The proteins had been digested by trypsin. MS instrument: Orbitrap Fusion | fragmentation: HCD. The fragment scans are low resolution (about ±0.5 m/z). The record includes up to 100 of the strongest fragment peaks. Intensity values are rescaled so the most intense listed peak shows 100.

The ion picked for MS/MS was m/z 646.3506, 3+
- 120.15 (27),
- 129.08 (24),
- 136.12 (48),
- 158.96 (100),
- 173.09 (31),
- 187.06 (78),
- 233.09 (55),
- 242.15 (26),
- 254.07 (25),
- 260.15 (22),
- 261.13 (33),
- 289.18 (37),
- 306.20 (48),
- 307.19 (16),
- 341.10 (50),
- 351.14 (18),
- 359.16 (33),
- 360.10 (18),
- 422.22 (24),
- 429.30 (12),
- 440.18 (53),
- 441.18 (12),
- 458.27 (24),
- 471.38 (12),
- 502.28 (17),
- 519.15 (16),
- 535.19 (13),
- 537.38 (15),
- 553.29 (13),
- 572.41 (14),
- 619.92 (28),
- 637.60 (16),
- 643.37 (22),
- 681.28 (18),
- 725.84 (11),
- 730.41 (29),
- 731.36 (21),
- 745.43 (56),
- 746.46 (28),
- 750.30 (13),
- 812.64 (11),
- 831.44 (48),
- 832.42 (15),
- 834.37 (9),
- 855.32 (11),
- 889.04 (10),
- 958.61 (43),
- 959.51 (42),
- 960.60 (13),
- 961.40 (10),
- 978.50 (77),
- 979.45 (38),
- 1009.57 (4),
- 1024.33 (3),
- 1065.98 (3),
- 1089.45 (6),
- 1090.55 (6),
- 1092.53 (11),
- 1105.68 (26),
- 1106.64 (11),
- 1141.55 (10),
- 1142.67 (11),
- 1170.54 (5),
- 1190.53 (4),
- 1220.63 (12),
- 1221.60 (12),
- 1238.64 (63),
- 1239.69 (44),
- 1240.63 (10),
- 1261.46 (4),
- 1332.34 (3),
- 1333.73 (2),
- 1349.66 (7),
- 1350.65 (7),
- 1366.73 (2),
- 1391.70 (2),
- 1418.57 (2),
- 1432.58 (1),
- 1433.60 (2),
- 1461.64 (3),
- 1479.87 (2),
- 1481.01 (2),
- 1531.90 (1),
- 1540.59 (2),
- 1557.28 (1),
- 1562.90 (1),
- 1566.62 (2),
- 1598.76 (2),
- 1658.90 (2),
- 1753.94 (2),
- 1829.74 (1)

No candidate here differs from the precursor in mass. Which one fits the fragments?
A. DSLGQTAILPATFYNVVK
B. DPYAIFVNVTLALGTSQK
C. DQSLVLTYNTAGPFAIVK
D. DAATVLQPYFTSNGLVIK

Candidate D, DAATVLQPYFTSNGLVIK. Matched fragment ions of the b and y series: 2 for A, 1 for B, 3 for C and 15 for D.

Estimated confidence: firm
Peaks accounted for: 158.96 = a2 | 187.06 = b2 | 978.50 = y9 | 1238.64 = y11 | 440.18 = b5-H2O | 341.10 = b4-H2O | 831.44 = y8 | 136.12 = Imm-Y | 1239.69 = y11 M+1 | 979.45 = y9 M+1 | 359.16 = b4 or y3 | 730.41 = y7 | 619.92 = y11++ | 120.15 = Imm-F | 242.15 = y2-H2O | 129.08 = y1-H2O | 458.27 = b5 | 260.15 = y2 | 643.37 = y6 | 681.28 = b7-H2O | 832.42 = y8 M+1 | 553.29 = b6-H2O | 471.38 = b9-H2O++ | 1220.63 = y11-H2O | 441.18 = b5-H2O M+1 | 1141.55 = y10 | 1349.66 = y12-NH3 | 1350.65 = y12-NH3 M+1 | 1089.45 = b10-NH3 | 1190.53 = b11-NH3 | 1479.87 = y13 | 1366.73 = y12 | 1481.01 = y13 M+1